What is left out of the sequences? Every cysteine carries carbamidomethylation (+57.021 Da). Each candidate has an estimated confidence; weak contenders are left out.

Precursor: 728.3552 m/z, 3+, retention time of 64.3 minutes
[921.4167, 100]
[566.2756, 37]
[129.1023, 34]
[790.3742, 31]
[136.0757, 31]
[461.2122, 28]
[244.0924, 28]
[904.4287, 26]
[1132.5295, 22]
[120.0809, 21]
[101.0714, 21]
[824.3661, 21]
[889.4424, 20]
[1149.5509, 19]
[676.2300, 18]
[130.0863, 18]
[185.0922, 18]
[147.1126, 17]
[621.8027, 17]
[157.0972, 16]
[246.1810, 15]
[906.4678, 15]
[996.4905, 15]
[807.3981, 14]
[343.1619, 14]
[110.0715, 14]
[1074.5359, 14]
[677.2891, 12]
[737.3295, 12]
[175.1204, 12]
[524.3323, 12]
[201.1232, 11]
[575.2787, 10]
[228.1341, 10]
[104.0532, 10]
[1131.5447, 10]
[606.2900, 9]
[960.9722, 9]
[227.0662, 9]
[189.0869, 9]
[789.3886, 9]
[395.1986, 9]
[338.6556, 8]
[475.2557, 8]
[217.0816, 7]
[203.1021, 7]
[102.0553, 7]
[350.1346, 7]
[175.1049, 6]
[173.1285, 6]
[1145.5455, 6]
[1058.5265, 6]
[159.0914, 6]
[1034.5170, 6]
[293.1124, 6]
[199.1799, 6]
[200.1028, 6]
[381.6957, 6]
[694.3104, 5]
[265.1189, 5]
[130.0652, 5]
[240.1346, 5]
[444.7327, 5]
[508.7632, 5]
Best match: QALEHDIVQDIPSMMNDVK [very strong, 99%]
Elemental formula: C92H151N25O32S2
Mass error: +1.8 ppm
Share of listed intensity explained: 69%
From protein: Tetratricopeptide repeat protein 21A (TTC21A, Q8NDW8)
Position in protein: 820-838
Fragment matches: 147.1126: y1; 246.1810: y2; 475.2557: y4; 606.2900: y5; 737.3295: y6; 824.3661: y7; 921.4167: y8; 461.2122: y8 2+; 200.1028: b2; 694.3104: b6; 807.3981: b7; 906.4678: b8; 1034.5170: b9; 1149.5509: b10; 575.2787: b10 2+; 789.3886: b14 2+; 129.1023: y1-H2O; 130.0863: y1-NH3; 677.2891: b6-NH3; 338.6556: b6-H2O 2+; 790.3742: b7-NH3; 395.1986: b7-H2O 2+; 889.4424: b8-NH3; 444.7327: b8-H2O 2+; 508.7632: b9-H2O 2+; 1131.5447: b10-H2O; 1132.5295: b10-NH3; 566.2756: b10-H2O 2+; 101.0714: a1; 157.0972: internal PS-CO; 185.0922: internal PS; 228.1341: internal VQ; 244.0924: internal QD; 343.1619: internal VQD; 102.0553: E immonium; 104.0532: M immonium; 110.0715: H immonium

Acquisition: Taxonomy: Homo sapiens. The protein sample was treated with trypsin for digestion. Peptides were fragmented with HCD.